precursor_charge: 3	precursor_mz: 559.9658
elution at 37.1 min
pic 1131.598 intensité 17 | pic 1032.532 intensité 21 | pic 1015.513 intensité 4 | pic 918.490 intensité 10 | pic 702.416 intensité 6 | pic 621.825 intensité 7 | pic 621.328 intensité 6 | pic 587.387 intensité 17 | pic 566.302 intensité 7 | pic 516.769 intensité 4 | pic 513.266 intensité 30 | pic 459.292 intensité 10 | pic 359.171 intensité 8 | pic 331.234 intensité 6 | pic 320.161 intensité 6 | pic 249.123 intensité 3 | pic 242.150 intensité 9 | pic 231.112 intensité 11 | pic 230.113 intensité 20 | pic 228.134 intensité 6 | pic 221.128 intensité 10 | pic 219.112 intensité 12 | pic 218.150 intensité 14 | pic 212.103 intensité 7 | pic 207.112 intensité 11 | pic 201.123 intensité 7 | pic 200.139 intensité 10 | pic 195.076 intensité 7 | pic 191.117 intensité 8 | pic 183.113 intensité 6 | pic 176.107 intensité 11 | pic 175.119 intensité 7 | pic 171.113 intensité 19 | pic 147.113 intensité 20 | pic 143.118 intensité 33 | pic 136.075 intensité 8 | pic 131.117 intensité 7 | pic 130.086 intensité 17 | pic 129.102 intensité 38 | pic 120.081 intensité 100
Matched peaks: immonium F = 120.08, y1-H2O+ = 129.10, y1-NH3+ = 130.09, a2+ = 143.12, y1+ = 147.11, b2+ = 171.11, internal AF-CO = 191.12, y2-H2O+ = 200.14, y2-NH3+ = 201.12, internal TQ-H2O = 212.10, y2+ = 218.15, internal AF = 219.11, internal FT-CO = 221.13, internal QV = 228.13, internal TQ = 230.11, internal FT-H2O = 231.11, internal GAL = 242.15, internal FT = 249.12, internal AFT = 320.16, y3+ = 331.23, y5+ = 459.29, y10++ = 516.77, y11++ = 566.30, y6+ = 587.39, y12-H2O++ = 621.33, y12-NH3++ = 621.83, y7+ = 702.42, y9+ = 918.49, y10-NH3+ = 1015.51, y10+ = 1032.53, y11+ = 1131.60
Likeliest peptide: VAFTQVNSEDKGALAK [99%]
Molecular formula: C73H120N20O25; Calculated mass: 1676.8733 Da; Precursor error: +1.3 ppm; Matched intensity: 83%; Bond coverage: 10 of 15; Organism: Mus musculus; Precursor neutral mass: 1676.876 Da; Order not shown by the fragments: V1-A2, F3-Q5, S8-E9, G12-A13

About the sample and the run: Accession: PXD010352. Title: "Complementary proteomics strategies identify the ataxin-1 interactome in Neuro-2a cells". Species of origin: Mus musculus. The study maps proximal and interacting proteins of polyglutamine-expanded ataxin-1[85Q] in mouse Neuro-2a neuroblastoma cells, using BioID proximity biotinylation and GFP-trap affinity purification, under control conditions and after arsenite stress. Background proteins came from untransfected cells (BioID) or GFP-only cells (GFP-trap), with biological triplicates. Sample details: strain: Neuro-2a; material: cell lysate pulldown; genotype: GFP-ataxin-1[85Q] expression; treatment: arsenite; dose: 300 uM; time: 1 h arsenite after 24 h transfection; extract: GFP-trap pulldown. Digestion protease: trypsin. The instrument was Q Exactive.